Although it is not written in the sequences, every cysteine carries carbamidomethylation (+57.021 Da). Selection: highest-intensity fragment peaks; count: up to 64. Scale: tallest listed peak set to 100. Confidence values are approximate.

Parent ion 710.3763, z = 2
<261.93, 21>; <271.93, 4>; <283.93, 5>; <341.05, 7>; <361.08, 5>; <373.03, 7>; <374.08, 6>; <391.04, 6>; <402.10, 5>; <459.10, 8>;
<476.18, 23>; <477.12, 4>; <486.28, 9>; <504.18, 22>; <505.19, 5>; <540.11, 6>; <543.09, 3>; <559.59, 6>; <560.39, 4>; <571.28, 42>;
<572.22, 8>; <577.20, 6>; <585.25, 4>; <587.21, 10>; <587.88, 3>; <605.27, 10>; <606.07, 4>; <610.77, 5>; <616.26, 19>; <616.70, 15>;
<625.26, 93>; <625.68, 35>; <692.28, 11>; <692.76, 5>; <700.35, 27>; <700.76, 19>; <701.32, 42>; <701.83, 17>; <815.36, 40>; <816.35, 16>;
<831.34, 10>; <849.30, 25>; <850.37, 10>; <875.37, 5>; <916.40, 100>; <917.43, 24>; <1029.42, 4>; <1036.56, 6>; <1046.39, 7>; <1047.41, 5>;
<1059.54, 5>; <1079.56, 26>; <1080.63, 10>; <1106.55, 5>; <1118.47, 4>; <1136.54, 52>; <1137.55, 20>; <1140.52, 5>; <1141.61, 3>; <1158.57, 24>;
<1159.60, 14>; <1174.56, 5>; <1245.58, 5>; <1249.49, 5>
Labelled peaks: 361.08 y3 +VSR, 571.28 y5 +PL, 700.35 y6 +E, 815.36 y7 +D, 916.40 y8 +T, 1079.56 y9 +Y, 1136.54 y10 +G, 1249.49 y11 +L, 625.26 y11++, 341.05 b4, 504.18 b5 +Y, 605.27 b6 +T, 849.30 b8 +DE, 1059.54 b10 +PL, 1158.57 b11 +V, 1245.58 b12 +S, 1118.47 y10-H2O, 616.26 y11-H2O++, 486.28 b5-H2O, 587.21 b6-H2O, 831.34 b8-H2O, 1140.52 b11-H2O, 476.18 a5, 692.28 a7, 701.32 prec-H2O++, 505.19 b5 13C, 572.22 y5 13C, 816.35 y7 13C, 850.37 b8 13C, 917.43 y8 13C, 1080.63 y9 13C, 1137.55 y10 13C, 1141.61 b11-H2O 13C, 1159.60 b11 13C
Candidate: GILGYTDEPLVSR - 0.99
Modifications: none
Bonds covered: 10 of 12
Precursor neutral mass: 1418.738 Da
Order taken from the database: G1-I2, P9-L10

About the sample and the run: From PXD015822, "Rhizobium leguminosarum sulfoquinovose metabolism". The sample comes from Rhizobium cf. leguminosarum. Sample conditions: material: whole cell lysate; treatment: sulfoquinovose. For digestion, trypsin was used. MS2 spectra: CID, acquired on LTQ Orbitrap Elite. Fragments were measured at unit resolution, so match them within 0.5 m/z.